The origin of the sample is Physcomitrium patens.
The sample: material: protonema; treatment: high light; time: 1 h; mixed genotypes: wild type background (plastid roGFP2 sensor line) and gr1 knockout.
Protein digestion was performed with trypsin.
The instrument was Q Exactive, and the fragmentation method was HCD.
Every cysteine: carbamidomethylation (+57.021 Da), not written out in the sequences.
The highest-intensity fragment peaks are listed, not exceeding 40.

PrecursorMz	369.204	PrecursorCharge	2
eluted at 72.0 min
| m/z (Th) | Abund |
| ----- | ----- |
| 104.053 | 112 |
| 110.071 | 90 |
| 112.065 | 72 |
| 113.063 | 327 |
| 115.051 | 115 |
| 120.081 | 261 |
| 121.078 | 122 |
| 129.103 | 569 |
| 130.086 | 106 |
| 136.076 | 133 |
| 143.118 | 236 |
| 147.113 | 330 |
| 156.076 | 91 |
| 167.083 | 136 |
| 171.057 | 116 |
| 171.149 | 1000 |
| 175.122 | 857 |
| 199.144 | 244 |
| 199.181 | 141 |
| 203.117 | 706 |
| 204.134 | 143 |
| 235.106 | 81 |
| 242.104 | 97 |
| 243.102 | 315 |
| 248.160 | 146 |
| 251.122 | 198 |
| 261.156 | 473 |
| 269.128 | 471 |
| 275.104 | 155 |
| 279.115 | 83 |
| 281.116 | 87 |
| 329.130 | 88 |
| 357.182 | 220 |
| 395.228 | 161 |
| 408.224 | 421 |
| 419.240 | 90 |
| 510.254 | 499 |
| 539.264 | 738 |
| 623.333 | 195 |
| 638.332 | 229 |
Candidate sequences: {"VVMFGGK": 0.99}
Modifications: none; Molecular formula: C34H56N8O8S; Backbone bonds with an ion: 6 of 6; Order not shown by the fragments: none
Assigned peaks:
171.15 → a2
539.26 → y5
129.10 → y1-H2O
261.16 → y3
408.22 → y4
147.11 → y1
120.08 → imm F
199.14 → b2
638.33 → y6
204.13 → y2
104.05 → imm M
130.09 → y1-NH3